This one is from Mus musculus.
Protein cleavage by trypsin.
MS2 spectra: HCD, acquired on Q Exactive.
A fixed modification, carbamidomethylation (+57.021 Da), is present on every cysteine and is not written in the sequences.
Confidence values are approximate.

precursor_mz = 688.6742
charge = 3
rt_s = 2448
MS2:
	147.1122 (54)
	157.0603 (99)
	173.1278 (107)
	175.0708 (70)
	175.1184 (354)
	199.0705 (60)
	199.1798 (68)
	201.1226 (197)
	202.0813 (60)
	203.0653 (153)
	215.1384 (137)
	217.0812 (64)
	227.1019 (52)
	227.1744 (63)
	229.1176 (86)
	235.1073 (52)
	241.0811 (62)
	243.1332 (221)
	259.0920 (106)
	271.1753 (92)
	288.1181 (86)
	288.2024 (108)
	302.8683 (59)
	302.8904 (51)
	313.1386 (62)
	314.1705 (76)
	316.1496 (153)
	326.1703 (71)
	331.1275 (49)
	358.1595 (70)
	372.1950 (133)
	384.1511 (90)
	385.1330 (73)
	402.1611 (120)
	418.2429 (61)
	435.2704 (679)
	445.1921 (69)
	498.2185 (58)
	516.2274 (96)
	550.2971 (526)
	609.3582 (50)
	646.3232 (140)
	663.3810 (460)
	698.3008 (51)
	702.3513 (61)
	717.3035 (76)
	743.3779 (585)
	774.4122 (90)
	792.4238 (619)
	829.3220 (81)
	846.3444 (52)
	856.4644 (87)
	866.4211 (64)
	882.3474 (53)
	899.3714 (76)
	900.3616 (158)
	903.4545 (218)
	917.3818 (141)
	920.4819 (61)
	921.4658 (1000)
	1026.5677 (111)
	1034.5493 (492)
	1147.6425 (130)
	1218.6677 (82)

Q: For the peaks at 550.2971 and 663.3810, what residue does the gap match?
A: Peak-to-peak difference 113.0839; matches leucine or isoleucine (L/I), residue mass 113.0841.

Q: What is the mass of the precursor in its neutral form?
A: From (m/z − 1.00728) × 3 we get 2063.001 Da.

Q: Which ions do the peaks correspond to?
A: 175.1184 = y1+ | 288.2024 = y2+ | 435.2704 = y3+ | 550.2971 = y4+ | 663.3810 = y5+ | 792.4238 = y6+ | 921.4658 = y7+ | 1034.5493 = y8+ | 1147.6425 = y9+ | 1218.6677 = y10+ | 203.0653 = b2+ | 316.1496 = b3+ | 445.1921 = b4+ | 516.2274 = b5+ | 717.3035 = b7+ | 846.3444 = b8+ | 917.3818 = b9+ | 271.1753 = y2-NH3+ | 418.2429 = y3-NH3+ | 774.4122 = y6-H2O+ | 903.4545 = y7-H2O+ | 866.4211 = y15-NH3++ | 498.2185 = b5-H2O+ | 829.3220 = b8-NH3+ | 899.3714 = b9-H2O+ | 900.3616 = b9-NH3+ | 175.0708 = a2+ | 199.0705 = int. SE-H2O | 199.1798 = int. LI-CO | 201.1226 = int. DL-CO | 202.0813 = int. NS | 215.1384 = int. LE-CO | 217.0812 = int. SE | 227.1744 = int. LI | 229.1176 = int. DL | 241.0811 = int. Q(+0.98)E-H2O | 243.1332 = int. LE | 259.0920 = int. Q(+0.98)E | 288.1181 = int. SEA | 314.1705 = int. LEA | 358.1595 = int. DLE | 402.1611 = int. EANS

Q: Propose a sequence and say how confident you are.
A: SDLEANSEALIQ(+0.98)EIDFLR
Certainty: 0.99

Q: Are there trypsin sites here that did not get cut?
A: None present.